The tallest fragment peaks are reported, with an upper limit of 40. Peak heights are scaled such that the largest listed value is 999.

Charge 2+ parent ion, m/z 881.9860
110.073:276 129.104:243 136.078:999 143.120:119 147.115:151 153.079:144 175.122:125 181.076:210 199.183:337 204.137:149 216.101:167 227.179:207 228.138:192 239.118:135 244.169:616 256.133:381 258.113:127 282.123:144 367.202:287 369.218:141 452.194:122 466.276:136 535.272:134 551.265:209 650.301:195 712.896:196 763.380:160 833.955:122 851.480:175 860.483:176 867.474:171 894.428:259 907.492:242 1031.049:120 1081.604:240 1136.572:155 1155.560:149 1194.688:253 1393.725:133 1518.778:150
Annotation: 147.115: y1; 204.137: y2; 367.202: y3; 466.276: y4; 867.474: y8; 1081.604: y10; 1194.688: y11; 181.076: b1; 282.123: b2; 129.104: y1-H2O; 452.194: b4-H2O; 551.265: b5-H2O; 153.079: a1; 110.073: imm H; 136.078: imm Y
First choice: [Carbamyl]-HTTSVLTITSNVVYGK [toss-up, 40%]
Observed mass: 1761.957 Da

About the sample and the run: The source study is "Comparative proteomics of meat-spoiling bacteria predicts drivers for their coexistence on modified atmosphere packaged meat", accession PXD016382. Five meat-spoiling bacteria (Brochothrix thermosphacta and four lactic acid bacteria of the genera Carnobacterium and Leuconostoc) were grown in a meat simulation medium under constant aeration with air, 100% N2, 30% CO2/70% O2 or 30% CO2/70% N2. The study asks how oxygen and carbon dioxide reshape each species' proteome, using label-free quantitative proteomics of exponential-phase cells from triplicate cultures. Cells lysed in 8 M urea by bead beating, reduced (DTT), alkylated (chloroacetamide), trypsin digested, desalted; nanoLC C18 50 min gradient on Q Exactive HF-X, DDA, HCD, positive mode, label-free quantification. Conditions of this sample: material: bacterial cells; medium: meat simulation medium; time: exponential growth phase. The peptides come from proteins digested with trypsin. Instrument: Q Exactive HF-X, HCD.